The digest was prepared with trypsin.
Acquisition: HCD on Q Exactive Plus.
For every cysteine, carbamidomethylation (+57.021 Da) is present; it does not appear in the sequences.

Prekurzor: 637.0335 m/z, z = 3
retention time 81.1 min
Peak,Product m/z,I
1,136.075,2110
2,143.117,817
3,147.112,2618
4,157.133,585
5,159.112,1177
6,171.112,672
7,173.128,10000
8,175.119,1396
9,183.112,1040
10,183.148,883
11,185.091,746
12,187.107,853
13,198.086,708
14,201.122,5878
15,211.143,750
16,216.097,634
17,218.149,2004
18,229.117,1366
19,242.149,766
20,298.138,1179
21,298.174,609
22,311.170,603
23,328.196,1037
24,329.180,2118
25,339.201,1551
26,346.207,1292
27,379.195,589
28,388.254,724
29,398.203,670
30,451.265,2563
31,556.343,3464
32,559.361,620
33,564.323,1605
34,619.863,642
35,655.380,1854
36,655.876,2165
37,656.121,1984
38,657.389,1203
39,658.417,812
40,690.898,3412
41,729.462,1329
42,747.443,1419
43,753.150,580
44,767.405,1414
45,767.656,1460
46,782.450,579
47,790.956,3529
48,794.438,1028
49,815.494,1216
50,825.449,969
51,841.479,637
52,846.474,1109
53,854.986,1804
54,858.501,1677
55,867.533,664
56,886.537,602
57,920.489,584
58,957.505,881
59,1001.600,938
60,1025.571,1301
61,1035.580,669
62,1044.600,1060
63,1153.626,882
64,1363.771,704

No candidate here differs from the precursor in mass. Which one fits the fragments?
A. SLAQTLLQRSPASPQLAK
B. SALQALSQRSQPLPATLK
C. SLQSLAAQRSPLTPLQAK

(C)
Matched b and y ions per candidate: 6 for A, 4 for B and 16 for C.

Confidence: confident
Matched peaks:
mz,ion
147.11,y1
173.13,a2
183.11,b2-H2O
183.15,internal PL-CO
185.09,internal SP
198.09,internal QS-H2O
201.12,b2
211.14,internal PL
216.10,internal QS
218.15,y2
242.15,internal LQ
298.17,internal SPL
311.17,b3-H2O
328.20,y3-H2O
329.18,b3
339.20,internal PLQ
346.21,y3
398.20,b4-H2O
556.34,y5
619.86,y11(2+)
655.38,y12(2+)
655.88,y12(2+) iso1
657.39,y6
690.90,y13(2+)
747.44,y14(2+)
782.45,b15(2+)
790.96,y15(2+)
846.47,b16(2+)
854.99,y16(2+)
867.53,y8
1363.77,y13-NH3